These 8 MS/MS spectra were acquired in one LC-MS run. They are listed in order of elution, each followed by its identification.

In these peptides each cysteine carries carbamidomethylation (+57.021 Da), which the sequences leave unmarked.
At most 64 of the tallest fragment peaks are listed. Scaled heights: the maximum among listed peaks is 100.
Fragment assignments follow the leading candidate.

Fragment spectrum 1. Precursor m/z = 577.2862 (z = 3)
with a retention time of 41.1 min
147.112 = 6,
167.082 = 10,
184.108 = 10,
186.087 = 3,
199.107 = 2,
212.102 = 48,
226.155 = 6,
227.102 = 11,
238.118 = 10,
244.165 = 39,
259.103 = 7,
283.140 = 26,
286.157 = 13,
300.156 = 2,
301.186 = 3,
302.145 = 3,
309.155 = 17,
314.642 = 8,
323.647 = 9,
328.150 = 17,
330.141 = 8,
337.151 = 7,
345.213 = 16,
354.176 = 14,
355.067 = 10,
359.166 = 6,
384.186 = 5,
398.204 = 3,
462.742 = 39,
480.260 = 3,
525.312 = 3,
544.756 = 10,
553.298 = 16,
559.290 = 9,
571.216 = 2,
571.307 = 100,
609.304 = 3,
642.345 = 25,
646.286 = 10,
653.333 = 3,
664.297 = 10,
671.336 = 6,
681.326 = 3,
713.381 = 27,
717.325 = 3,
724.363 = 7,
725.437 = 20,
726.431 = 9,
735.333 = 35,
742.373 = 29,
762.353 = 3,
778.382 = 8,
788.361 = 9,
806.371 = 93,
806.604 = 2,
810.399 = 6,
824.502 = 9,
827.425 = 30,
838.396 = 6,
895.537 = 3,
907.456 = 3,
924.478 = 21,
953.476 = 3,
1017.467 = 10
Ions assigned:
571.307,y_5
806.371,b_8
212.102,internal PN
244.165,y_2
462.742,y_9(2+)
735.333,b_7
827.425,y_8
742.373,b_8-CH4SO
713.381,y_7
283.140,internal APN
642.345,y_6
924.478,y_9
328.150,internal PET
345.213,y_3
553.298,y_5-H2O
354.176,internal AAPN
286.157,y_5(2+)
227.102,internal PE
664.297,b_6
1017.467,b_10
646.286,b_6-H2O
544.756,b_11(2+)
184.108,internal PN-CO
323.647,b_6-H2O(2+)
788.361,b_8-H2O
671.336,b_7-CH4SO
147.112,y_1
226.155,y_2-H2O
810.399,y_8-NH3
359.166,b_7-H2O(2+)
717.325,b_7-H2O
398.204,b_4-CH4SO
907.456,y_9-NH3
186.087,internal NA
199.107,internal TP
Possible identities:
1. KGEM(+15.99)TTAAPNAAPETPK, very high, 99%
Modified residues: oxidation on M4
Formula: C72H120N20O27S

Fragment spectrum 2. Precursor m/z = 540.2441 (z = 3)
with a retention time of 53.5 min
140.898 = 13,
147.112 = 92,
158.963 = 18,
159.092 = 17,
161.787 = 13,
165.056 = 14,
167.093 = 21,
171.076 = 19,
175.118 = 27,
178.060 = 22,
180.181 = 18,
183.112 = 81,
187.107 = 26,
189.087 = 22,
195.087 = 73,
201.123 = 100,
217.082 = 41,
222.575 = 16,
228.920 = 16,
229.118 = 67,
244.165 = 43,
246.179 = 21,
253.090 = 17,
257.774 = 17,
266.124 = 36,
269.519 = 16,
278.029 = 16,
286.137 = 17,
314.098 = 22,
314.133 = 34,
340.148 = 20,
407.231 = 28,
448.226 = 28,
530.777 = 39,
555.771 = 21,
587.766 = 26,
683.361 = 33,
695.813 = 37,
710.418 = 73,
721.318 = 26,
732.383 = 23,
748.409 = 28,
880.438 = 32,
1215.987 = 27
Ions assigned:
201.123,a_2
147.112,y_1
229.118,b_2
695.813,y_11(2+)
683.361,y_5
880.438,y_7-CH4SO
587.766,y_9(2+)
555.771,y_9-CH4SO(2+)
246.179,y_2
159.092,imm(W)
Possible identities:
1. LDSETEM(+15.99)NHNWVK, high, 90%
Modified residues: oxidation on M7
Formula: C68H103N19O25S

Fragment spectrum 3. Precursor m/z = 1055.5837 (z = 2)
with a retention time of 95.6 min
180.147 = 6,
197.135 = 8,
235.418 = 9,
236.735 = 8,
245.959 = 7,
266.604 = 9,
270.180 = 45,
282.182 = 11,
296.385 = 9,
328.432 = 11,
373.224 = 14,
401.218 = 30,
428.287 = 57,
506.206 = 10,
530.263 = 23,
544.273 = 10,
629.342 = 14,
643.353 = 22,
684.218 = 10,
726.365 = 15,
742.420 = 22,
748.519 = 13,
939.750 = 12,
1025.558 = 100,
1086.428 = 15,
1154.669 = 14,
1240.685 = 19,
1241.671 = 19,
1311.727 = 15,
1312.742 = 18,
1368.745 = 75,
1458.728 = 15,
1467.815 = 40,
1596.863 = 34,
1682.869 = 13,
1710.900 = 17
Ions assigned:
1025.558,y_10
1368.745,y_14
428.287,y_4
270.180,b_3
1467.815,y_15
1596.863,y_16
401.218,b_4
643.353,b_6
742.420,b_7
1240.685,y_12
1311.727,y_13
373.224,a_4
1682.869,b_17
282.182,internal PAL
Possible identities:
1. IGVMIEVGASKPEAVSNPALK, high, 90%
Modified residues: none
Formula: C93H160N24O29S

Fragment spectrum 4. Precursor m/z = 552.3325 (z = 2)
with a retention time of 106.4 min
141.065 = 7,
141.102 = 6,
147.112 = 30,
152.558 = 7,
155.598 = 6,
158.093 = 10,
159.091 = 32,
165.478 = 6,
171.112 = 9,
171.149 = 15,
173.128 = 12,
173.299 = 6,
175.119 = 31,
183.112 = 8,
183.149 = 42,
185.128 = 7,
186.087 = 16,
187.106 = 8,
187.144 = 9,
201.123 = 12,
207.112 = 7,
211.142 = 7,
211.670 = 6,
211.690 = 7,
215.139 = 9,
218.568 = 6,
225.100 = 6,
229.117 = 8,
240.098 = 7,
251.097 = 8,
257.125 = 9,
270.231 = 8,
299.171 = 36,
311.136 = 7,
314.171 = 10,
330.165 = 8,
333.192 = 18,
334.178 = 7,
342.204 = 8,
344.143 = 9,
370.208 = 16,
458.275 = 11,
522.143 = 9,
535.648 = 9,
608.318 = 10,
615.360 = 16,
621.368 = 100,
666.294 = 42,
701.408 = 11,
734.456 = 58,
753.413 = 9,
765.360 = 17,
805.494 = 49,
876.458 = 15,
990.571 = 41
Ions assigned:
621.368,y_5
734.456,y_6
805.494,y_7
990.571,y_9
299.171,b_3
175.119,y_1
370.208,b_4
158.093,y_1-NH3
257.125,internal GQA
171.112,b_2
334.178,internal IGY
Possible identities:
1. IGQAIGYLLR, very high, 99%
Modified residues: none
Formula: C51H86N14O13

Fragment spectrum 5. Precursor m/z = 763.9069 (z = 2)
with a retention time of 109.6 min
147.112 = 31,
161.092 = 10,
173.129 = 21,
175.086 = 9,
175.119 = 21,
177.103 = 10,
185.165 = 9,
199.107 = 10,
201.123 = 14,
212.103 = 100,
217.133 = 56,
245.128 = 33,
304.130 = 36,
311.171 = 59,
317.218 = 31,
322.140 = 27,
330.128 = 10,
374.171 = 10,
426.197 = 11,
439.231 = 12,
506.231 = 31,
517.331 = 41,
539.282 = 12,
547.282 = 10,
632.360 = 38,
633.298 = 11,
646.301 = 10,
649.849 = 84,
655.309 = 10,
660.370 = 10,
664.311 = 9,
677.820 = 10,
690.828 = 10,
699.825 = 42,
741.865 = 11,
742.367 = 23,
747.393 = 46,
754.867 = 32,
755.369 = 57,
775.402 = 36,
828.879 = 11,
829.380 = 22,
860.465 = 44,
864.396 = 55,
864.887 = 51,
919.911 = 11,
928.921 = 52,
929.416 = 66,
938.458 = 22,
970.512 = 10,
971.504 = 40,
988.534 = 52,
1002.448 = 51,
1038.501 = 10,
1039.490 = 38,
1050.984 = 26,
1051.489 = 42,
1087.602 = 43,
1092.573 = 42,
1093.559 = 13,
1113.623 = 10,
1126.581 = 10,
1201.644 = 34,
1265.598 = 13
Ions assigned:
649.849,y_12(2+)
311.171,internal PNV
988.534,y_9
747.393,y_7
860.465,y_8
1087.602,y_10
517.331,y_5
971.504,y_9-NH3
632.360,y_6
1201.644,y_11
147.112,y_1
317.218,y_3
201.123,a_2
539.282,b_5
439.231,internal PNVQ
426.197,internal DPNV
970.512,y_9-H2O
Possible identities:
1. LDPNVQLDDSIGIK, very high, 99%
Modified residues: none
Formula: C66H111N17O24

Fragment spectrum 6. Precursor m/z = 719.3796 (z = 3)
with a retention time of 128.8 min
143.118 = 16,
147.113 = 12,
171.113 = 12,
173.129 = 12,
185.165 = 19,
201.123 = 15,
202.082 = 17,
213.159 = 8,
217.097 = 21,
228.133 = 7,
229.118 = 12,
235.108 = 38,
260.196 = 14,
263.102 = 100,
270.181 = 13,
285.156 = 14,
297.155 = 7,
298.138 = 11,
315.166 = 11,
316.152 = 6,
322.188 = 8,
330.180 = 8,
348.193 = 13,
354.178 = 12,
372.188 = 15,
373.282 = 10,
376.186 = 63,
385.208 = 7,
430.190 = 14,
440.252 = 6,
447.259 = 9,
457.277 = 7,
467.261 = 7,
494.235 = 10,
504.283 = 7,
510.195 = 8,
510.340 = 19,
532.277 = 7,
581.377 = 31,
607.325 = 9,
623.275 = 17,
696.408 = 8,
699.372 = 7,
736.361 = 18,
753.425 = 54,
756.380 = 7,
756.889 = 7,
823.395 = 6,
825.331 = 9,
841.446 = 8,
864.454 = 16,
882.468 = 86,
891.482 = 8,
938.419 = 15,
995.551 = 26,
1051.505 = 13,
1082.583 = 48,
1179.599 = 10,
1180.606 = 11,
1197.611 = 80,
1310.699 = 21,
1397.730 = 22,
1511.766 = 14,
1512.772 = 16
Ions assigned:
263.102,b_2
882.468,y_8
1197.611,y_11
376.186,b_3
753.425,y_7
1082.583,y_10
235.108,a_2
581.377,y_5
995.551,y_9
1397.730,y_13
1310.699,y_12
510.340,y_4
185.165,internal IV-CO
202.082,internal NS
143.118,internal GI-CO
864.454,y_8-H2O
1512.772,y_14+i
201.123,internal SL
372.188,internal GINS
430.190,internal NSLD
285.156,internal GIN
1511.766,y_14
260.196,y_2
270.181,internal IVG
348.193,a_3
147.113,y_1
171.113,internal GI
229.118,internal DI
173.129,internal SL-CO
315.166,internal INS
1180.606,y_11-H2O+i
298.138,internal SLD-H2O
1179.599,y_11-H2O
373.282,y_3
213.159,internal IV
696.408,y_6
841.446,y_16(2+)
322.188,internal AHL
228.133,internal IN
297.155,internal INS-H2O
385.208,internal DIVG
699.372,y_13(2+)
532.277,b_5
504.283,a_5
316.152,internal SLD
Possible identities:
1. FDIVGINSLDSIEGDAHLLK, very high, 99%
Modified residues: none
Formula: C96H154N24O32

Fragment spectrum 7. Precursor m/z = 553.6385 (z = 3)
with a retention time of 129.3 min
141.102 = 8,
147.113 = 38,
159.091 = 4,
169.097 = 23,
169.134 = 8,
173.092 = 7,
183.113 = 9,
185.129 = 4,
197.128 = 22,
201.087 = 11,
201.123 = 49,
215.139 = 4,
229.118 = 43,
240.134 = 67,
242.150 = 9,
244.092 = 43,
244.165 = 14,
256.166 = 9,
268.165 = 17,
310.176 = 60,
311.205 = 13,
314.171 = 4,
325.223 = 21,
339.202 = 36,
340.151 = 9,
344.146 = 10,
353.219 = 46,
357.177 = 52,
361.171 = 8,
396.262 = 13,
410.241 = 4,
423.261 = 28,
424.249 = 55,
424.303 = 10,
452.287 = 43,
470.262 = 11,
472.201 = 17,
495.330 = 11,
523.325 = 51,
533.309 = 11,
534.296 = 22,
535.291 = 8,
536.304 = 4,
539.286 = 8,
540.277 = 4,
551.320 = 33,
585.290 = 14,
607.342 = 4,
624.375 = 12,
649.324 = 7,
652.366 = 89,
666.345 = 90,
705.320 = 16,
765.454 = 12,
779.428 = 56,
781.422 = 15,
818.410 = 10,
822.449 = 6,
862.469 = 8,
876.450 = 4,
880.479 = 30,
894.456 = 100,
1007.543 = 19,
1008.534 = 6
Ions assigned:
894.456,y_7
666.345,y_5
652.366,b_7
240.134,internal PAA
310.176,y_2
779.428,y_6
357.177,internal LDQ
523.325,b_6
201.123,internal LD-CO
353.219,internal PAAL
452.287,b_5
244.092,internal DQ
229.118,internal LD
147.113,y_1
339.202,b_4
551.320,y_4
880.479,b_9
423.261,y_3
169.097,internal PA
534.296,y_4-NH3
197.128,b_2
1007.543,y_8
268.165,b_3
472.201,internal DLDQ
311.205,a_4
765.454,b_8
624.375,a_7
201.087,internal AE
533.309,y_4-H2O
470.262,internal LDQL
495.330,a_6
344.146,internal DLD
256.166,internal AAL
242.150,internal QL
862.469,b_9-H2O
169.134,a_2
141.102,internal PA-CO
173.092,internal AE-CO
649.324,y_5-NH3
314.171,internal LAE
876.450,y_7-H2O
185.129,internal AL
Possible identities:
1. VPAALAELDLDQLYK, high, 95%
Modified residues: none
Formula: C76H123N17O24

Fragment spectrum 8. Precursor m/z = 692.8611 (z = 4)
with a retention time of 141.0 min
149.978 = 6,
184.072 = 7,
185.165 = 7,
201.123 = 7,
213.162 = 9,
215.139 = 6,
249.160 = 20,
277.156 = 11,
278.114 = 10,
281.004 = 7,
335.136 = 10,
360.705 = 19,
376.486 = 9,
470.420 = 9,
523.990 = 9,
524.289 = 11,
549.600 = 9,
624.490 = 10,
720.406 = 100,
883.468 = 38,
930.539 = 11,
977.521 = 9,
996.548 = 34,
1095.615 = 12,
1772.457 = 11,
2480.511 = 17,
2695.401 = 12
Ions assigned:
720.406,y_6
883.468,y_7
996.548,y_8
249.160,a_2
360.705,y_6(2+)
1095.615,y_9
277.156,b_2
524.289,y_4
278.114,internal YN
335.136,internal GYN
213.162,internal IV
185.165,internal IV-CO
201.123,internal LS
Possible identities:
1. LYTYEELSNLGYNIVIYPVTTFR, high, 90%
Modified residues: none
Formula: C131H194N28O38

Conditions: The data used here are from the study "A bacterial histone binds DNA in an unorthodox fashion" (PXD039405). Experimental condition: organism: Bdellovibrio bacteriovorus; material: cells; extract: whole cell extract; method: Q Exactive, HCD, 120 min gradient. Peptides were generated by digestion with trypsin. Fragmentation: HCD.